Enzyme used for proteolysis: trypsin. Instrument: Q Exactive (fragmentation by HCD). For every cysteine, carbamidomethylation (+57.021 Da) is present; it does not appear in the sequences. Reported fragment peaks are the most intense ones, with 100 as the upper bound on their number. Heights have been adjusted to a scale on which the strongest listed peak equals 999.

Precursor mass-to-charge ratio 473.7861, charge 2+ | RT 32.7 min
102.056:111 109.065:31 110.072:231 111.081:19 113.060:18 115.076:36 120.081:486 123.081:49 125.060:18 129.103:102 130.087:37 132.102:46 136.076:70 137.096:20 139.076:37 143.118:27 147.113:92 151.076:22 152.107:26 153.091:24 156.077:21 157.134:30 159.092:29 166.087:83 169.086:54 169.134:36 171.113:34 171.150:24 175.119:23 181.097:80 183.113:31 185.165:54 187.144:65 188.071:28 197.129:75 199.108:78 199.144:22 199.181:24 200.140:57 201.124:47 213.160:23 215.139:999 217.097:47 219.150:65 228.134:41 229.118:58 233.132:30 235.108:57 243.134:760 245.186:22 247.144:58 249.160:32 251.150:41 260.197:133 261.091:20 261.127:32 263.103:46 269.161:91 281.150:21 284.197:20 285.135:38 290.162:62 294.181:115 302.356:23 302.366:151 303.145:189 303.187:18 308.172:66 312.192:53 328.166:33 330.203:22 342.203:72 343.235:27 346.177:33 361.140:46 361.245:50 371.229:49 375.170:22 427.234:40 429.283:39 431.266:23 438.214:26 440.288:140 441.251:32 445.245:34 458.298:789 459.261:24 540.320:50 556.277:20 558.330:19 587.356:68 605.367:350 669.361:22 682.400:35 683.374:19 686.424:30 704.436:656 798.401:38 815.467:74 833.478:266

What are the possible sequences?
LEVFPTIK (prob. 0.99)

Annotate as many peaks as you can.
102.056 (Imm-E) | 120.081 (Imm-F) | 129.103 (y1-H2O) | 130.087 (y1-NH3) | 147.113 (y1) | 171.113 (internal PT-CO) | 181.097 (internal PT-H2O) | 199.108 (internal PT) | 201.124 (internal EV-CO) | 215.139 (a2) | 219.150 (internal VF-CO) | 229.118 (internal EV) | 243.134 (b2) | 247.144 (internal VF) | 260.197 (y2) | 294.181 (y5-H2O(2+)) | 303.187 (y5(2+)) | 312.192 (internal PTI) | 328.166 (internal FPT-H2O) | 342.203 (b3) | 343.235 (y3-H2O) | 346.177 (internal FPT) | 361.245 (y3) | 440.288 (y4-H2O) | 445.245 (internal VFPT) | 458.298 (y4) | 459.261 (internal FPTI) | 587.356 (y5-H2O) | 605.367 (y5) | 669.361 (b6-H2O) | 686.424 (y6-H2O) | 704.436 (y6) | 815.467 (y7-H2O) | 833.478 (y7)

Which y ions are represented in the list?
y1, y2, y3, y4, y5, y6 and y7.